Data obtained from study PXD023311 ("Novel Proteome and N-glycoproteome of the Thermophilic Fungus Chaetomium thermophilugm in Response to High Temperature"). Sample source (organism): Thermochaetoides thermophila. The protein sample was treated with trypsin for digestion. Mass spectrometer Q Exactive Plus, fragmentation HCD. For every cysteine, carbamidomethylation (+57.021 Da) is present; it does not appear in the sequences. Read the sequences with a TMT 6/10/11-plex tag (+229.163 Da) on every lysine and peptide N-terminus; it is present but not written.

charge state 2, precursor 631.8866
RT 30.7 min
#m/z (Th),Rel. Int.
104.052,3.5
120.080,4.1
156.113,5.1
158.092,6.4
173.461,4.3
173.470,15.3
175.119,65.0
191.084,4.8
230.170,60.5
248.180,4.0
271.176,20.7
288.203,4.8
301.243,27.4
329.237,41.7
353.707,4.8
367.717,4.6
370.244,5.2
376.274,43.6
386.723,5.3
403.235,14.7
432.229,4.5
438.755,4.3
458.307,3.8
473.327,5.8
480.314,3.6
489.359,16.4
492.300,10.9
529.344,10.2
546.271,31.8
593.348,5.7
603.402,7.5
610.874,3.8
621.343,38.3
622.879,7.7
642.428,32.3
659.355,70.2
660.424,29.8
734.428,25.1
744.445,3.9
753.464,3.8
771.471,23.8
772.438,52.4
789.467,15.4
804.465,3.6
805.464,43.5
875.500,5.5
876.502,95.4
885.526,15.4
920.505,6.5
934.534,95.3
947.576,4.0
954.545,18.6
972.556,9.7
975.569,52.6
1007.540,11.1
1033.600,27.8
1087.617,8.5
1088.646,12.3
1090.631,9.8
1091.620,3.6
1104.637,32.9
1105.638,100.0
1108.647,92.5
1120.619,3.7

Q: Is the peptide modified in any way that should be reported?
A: No modification to report.

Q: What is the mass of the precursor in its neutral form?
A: The neutral mass is 1261.759 Da, from (m/z − 1.00728) × 2.

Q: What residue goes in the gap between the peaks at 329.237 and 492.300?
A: Difference 163.063, in line with tyrosine (Y) (residue mass 163.063).

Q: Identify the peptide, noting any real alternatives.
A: VYELAAVLR (prob. 99%)

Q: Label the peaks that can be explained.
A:
175.119: y1
288.203: y2
458.307: y4
529.344: y5
642.428: y6
771.471: y7
934.534: y8
329.237: b1
492.300: b2
621.343: b3
734.428: b4
805.464: b5
876.502: b6
975.569: b7
1088.646: b8
158.092: y1-NH3
271.176: y2-NH3
370.244: y3-NH3
753.464: y7-H2O
301.243: a1
593.348: a3
947.576: a7
622.879: p-H2O++
230.170: intact tag

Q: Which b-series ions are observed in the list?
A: b1, b2, b3, b4, b5, b6, b7 and b8.